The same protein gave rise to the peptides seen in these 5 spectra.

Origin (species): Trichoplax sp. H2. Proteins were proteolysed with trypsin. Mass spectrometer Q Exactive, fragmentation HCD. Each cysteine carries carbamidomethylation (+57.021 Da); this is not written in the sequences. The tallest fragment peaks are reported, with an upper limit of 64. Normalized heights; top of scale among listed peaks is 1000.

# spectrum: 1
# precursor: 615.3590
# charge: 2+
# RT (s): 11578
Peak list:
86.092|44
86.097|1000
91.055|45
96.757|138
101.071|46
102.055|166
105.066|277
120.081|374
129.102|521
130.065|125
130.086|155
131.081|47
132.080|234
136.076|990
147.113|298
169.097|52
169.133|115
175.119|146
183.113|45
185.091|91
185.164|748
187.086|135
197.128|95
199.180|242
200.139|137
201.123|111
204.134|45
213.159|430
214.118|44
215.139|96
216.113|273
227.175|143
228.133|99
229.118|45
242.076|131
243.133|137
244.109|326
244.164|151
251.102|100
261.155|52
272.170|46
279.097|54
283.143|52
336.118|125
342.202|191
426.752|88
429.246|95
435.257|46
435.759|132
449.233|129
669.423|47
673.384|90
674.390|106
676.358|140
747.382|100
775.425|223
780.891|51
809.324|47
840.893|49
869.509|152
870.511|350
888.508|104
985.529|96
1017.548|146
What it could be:
1) VLELVNISTNK | 99%
Fragment matches: {"86.10": "Imm-L/I", "102.06": "Imm-E", "129.10": "y(1)-H2O", "130.09": "y(1)-NH3", "147.11": "y(1)", "185.16": "a(2)", "213.16": "b(2)", "261.16": "y(2)", "342.20": "b(3)", "435.76": "y(8)-H2O²⁺", "449.23": "y(4)", "676.36": "y(6)", "775.43": "y(7)", "870.51": "y(8)-H2O", "888.51": "y(8)", "1017.55": "y(9)"}

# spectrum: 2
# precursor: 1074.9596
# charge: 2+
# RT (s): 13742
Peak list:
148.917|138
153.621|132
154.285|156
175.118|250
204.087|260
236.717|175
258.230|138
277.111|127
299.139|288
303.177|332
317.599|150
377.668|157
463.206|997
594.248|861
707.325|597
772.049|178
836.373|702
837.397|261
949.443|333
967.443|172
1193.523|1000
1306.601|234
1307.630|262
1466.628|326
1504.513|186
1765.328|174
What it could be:
1) YYGGNQCIDEIELMCQR | 99%
Fragment matches: {"175.12": "y(1)", "299.14": "a(2)", "303.18": "y(2)", "463.21": "y(3)", "594.25": "y(4)", "707.33": "y(5)", "836.37": "y(6)", "949.44": "y(7)", "1193.52": "y(9)", "1306.60": "y(10)", "1466.63": "y(11)"}

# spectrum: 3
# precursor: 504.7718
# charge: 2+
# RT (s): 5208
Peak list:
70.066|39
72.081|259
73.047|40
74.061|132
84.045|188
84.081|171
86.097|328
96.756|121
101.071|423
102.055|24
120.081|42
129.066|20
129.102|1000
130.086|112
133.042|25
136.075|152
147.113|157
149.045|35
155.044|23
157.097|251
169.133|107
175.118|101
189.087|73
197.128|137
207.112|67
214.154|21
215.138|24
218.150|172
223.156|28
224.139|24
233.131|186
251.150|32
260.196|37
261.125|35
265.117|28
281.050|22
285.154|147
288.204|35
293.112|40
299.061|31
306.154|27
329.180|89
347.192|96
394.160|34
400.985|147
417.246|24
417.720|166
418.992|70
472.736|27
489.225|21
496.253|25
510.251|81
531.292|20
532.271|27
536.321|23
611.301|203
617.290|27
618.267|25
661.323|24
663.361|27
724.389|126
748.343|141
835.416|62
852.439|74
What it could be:
1) GVQITYEAK | 99%
Fragment matches: {"72.08": "Imm-V", "74.06": "Imm-T", "84.05": "Imm-E-H2O", "84.08": "Imm-K-NH3", "86.10": "Imm-L/I", "101.07": "Imm-Q", "102.06": "Imm-E", "129.10": "a(2)", "130.09": "y(1)-NH3", "136.08": "Imm-Y", "147.11": "y(1)", "157.10": "b(2)", "197.13": "int IT-H2O", "215.14": "int IT", "218.15": "y(2)", "265.12": "int TY", "285.15": "b(3)", "293.11": "int YE", "306.15": "y(5)²⁺", "329.18": "y(3)-H2O", "347.19": "y(3)", "394.16": "int TYE", "417.72": "y(7)-H2O²⁺", "496.25": "precursor-NH3²⁺", "510.25": "y(4)", "611.30": "y(5)", "724.39": "y(6)", "835.42": "y(7)-NH3", "852.44": "y(7)"}

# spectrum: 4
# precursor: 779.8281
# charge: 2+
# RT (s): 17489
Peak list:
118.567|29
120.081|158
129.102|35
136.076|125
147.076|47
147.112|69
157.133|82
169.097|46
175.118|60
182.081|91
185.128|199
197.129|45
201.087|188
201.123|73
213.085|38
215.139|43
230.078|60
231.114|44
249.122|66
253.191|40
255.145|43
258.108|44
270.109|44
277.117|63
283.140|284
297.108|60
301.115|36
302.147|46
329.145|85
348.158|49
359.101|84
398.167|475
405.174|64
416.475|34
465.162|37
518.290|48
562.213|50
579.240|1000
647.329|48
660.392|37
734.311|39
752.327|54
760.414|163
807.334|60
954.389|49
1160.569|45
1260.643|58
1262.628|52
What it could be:
1) EFAEQFPMPGQDY | 99%
Fragment matches: {"120.08": "Imm-F", "136.08": "Imm-Y", "182.08": "y(1)", "201.09": "int AE", "249.12": "a(2)", "258.11": "int EQ", "277.12": "b(2)", "283.14": "int PGQ", "297.11": "y(2)", "301.12": "int GQD", "329.15": "int AEQ", "348.16": "b(3)", "398.17": "int PGQD", "405.17": "int EQF", "465.16": "y(4)-NH3", "562.21": "y(5)-NH3", "579.24": "y(5)", "734.31": "b(6)-H2O", "752.33": "b(6)", "807.33": "y(7)"}

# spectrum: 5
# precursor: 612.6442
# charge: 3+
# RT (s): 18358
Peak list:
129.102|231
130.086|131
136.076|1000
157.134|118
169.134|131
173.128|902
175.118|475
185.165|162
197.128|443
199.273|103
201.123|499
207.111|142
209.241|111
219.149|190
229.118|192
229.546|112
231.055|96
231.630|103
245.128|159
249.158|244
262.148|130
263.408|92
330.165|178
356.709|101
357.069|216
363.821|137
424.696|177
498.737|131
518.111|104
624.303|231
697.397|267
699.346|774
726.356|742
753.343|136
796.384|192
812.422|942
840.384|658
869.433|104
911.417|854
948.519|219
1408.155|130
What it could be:
1) QRGDLELIASENFTSR | 99%
Fragment matches: {"175.12": "y(1)", "245.13": "y(2)-NH3", "262.15": "y(2)", "624.30": "y(5)", "699.35": "b(6)", "753.34": "y(6)", "812.42": "b(7)", "840.38": "y(7)", "911.42": "y(8)"}

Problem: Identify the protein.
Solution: glycine hydroxymethyltransferase (TRIADDRAFT_53932, B3RMF1, Trichoplax adhaerens).

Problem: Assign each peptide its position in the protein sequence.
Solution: QRGDLELIASENFTSR (57-72), YYGGNQCIDEIELMCQR (95-111), VLELVNISTNK (428-438), GVQITYEAK (480-488), EFAEQFPMPGQDY (520-532).

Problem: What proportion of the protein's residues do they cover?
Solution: Covered residues: 66/532 (12%).